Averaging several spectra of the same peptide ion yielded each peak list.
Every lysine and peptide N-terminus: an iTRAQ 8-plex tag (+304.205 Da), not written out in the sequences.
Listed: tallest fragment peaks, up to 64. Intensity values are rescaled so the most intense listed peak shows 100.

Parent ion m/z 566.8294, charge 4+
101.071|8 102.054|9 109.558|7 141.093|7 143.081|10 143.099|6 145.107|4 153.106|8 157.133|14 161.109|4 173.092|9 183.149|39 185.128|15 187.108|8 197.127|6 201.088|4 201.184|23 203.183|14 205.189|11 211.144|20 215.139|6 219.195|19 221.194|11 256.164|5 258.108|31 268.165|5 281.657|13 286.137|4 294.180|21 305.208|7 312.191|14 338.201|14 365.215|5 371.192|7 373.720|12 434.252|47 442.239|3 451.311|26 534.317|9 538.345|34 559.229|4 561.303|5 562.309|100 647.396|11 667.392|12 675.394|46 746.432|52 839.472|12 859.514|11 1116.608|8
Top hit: EQLALAADVPLTAESK
Match confidence: 99%
Elemental formula: C86[13C]14H170N24[15N]2O32
Theoretical neutral mass: 2263.2885 Da
Bonds covered: 10 of 15
Protein match: Acyl carrier protein 4, chloroplastic (ACP4, Q9SW21)
Protein's organism: Arabidopsis thaliana
Residues the ladder does not order: A6-D8, V9-L11, T12-A13
Peak annotations:
- 101.071: immonium Q
- 102.054: immonium E
- 143.081: int. AA
- 157.133: int. LA-CO
- 173.092: int. TA
- 183.149: int. PL-CO
- 185.128: int. LA
- 197.127: int. VP
- 201.088: int. AE
- 211.144: int. PL
- 215.139: int. LT
- 256.164: int. ALA
- 258.108: int. AAD
- 286.137: int. ADV
- 294.180: int. PLT-H2O
- 305.208: whole tag
- 312.191: int. PLT
- 371.192: int. LAAD
- 434.252: b1+
- 451.311: y1+
- 534.317: a2+
- 538.345: y2+
- 562.309: b2+
- 647.396: a3+
- 667.392: y3+
- 675.394: b3+
- 746.432: b4+
- 839.472: y5+
- 859.514: b5+
- 1116.608: b8+

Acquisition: Organism: Arabidopsis thaliana. Ion dissociation was performed by HCD.